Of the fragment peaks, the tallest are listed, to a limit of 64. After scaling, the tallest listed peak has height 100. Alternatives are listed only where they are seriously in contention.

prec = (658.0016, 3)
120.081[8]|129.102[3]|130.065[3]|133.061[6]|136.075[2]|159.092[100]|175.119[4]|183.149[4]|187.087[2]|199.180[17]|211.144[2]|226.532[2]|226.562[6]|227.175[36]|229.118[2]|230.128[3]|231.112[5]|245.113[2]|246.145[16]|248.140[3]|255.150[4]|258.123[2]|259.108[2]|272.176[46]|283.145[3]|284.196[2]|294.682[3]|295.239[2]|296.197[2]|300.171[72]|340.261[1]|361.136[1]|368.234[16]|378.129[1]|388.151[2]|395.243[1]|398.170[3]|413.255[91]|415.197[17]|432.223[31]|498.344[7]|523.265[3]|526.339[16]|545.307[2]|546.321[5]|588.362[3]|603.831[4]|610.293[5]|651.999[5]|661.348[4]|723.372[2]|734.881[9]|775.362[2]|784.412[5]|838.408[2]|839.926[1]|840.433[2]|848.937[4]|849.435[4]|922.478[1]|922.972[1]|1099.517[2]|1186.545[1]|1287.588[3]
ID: QFEVFDDFIKDVGTRR (prob. 90%)
PTMs: none
Calculated monoisotopic mass: 1970.9850 Da
Precursor error: -1.0 ppm
Cleavages seen: 9 of 15
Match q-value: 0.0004
Protein's organism: Fervidobacterium changbaicum
Measured neutral mass: 1970.983 Da
Fragment annotation:
175.119,y_1
588.362,y_5
294.682,y_5^2
546.321,y_9^2
603.831,y_10^2
661.348,y_11^2
734.881,y_12^2
784.412,y_13^2
848.937,y_14^2
922.478,y_15^2
839.926,y_14-H2O^2
840.433,y_14-NH3^2
258.123,b_2-H2O
259.108,b_2-NH3
388.151,b_3-NH3
248.140,a_2
651.999,precursor-H2O^3
120.081,immonium F
849.435,y_14^2 13C
922.972,y_15^2 13C

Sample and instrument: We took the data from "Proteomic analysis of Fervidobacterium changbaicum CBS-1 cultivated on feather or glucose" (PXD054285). The sample analysed here came from Fervidobacterium changbaicum. Sample details: strain: CBS-1; genome: CP026721. Proteolysis was carried out with trypsin. Spectra from Orbitrap Exploris 480.